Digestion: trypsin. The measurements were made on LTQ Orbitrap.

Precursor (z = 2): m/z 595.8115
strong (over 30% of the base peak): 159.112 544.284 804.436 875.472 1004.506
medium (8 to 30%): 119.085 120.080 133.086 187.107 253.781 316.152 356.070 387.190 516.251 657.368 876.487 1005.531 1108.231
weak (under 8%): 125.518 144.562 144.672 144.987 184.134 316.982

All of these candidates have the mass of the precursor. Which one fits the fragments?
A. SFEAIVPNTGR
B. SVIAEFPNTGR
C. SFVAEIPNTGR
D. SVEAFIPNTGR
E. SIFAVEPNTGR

Selected: D, SVEAFIPNTGR. Matches among the b and y ions: 1 for A, 3 for B, 2 for C, 8 for D and 1 for E.

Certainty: 0.99
Annotation: [(120.080, "immonium F"), (159.112, "a2"), (187.107, "b2"), (316.152, "b3"), (387.190, "b4"), (516.251, "b5-H2O"), (544.284, "y5"), (657.368, "y6"), (804.436, "y7"), (875.472, "y8"), (1004.506, "y9")]